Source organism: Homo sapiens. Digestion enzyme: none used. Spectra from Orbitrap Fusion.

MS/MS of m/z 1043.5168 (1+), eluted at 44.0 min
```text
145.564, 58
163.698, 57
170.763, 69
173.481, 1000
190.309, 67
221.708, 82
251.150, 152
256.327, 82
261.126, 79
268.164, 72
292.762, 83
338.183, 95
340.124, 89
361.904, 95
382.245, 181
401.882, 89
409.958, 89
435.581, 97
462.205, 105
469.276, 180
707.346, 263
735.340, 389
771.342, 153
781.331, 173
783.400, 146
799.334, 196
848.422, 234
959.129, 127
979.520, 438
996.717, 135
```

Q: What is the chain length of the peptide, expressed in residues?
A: Residues: 9.

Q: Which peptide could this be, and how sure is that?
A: M[+15.9949]LAQDSHLL
Posterior probability: 98%

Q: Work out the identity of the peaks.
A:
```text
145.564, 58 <n/a>
163.698, 57 <n/a>
170.763, 69 <n/a>
173.481, 1000 <n/a>
190.309, 67 <n/a>
221.708, 82 <n/a>
251.150, 152 <n/a>
256.327, 82 <n/a>
261.126, 79 <b2>
268.164, 72 <b3-CH4SO>
292.762, 83 <n/a>
338.183, 95 <n/a>
340.124, 89 <n/a>
361.904, 95 <n/a>
382.245, 181 <y3>
401.882, 89 <n/a>
409.958, 89 <n/a>
435.581, 97 <n/a>
462.205, 105 <n/a>
469.276, 180 <y4>
707.346, 263 <n/a>
735.340, 389 <b7-CH4SO>
771.342, 153 <a7>
781.331, 173 <b7-H2O>
783.400, 146 <y7>
799.334, 196 <b7>
848.422, 234 <b8-CH4SO>
959.129, 127 <n/a>
979.520, 438 <precursor-CH4SO>
996.717, 135 <n/a>
```

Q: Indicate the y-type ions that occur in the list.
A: y3, y4 and y7.

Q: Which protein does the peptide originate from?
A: TOX high mobility group box family member 2 (TOX2, Q96NM4), residues 132 to 140.

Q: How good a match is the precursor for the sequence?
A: Theoretical m/z = 1043.5190, thus error = -2.1 ppm.